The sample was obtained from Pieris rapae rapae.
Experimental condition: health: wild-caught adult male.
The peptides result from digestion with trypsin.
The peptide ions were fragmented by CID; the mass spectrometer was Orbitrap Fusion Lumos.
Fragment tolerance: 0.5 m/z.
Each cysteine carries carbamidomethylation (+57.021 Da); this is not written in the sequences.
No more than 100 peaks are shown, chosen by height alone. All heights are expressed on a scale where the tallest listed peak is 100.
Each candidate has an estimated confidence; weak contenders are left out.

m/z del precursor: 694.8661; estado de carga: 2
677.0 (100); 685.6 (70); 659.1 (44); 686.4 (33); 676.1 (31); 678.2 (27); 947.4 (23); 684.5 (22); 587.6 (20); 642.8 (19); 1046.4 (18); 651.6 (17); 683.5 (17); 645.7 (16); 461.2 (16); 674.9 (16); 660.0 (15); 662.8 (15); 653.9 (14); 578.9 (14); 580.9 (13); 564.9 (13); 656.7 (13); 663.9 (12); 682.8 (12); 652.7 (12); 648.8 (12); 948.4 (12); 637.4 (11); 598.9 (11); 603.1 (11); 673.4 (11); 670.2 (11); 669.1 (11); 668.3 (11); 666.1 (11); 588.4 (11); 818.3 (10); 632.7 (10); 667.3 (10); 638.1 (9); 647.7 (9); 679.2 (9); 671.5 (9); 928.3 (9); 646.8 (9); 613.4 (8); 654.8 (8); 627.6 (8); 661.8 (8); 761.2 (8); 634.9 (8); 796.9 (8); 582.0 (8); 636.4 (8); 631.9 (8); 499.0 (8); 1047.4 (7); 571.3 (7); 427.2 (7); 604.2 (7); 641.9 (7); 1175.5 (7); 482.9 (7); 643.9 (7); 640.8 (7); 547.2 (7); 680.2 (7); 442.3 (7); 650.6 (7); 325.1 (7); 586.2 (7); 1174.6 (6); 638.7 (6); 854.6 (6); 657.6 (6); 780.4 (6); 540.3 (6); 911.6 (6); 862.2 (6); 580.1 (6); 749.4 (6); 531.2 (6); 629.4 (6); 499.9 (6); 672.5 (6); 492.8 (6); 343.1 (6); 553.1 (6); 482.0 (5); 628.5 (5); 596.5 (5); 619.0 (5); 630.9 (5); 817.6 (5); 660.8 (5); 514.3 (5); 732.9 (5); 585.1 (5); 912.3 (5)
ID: LTQVEEDLSLNK
How sure: 99%
Competing matches: -
PTMs: none
Precursor mass error: -1.3 ppm
Order taken from the database: L1-T2, E6-L8, S9-K12
Labelled peaks:
- b3-H2O, 325.1
- b3, 343.1
- b4, 442.3
- y4, 461.2
- b5, 571.3
- precursor-H2O^2, 685.6
- y7, 818.3
- b8, 928.3
- y8, 947.4
- y8+i, 948.4
- y9, 1046.4
- y9+i, 1047.4
- y10, 1174.6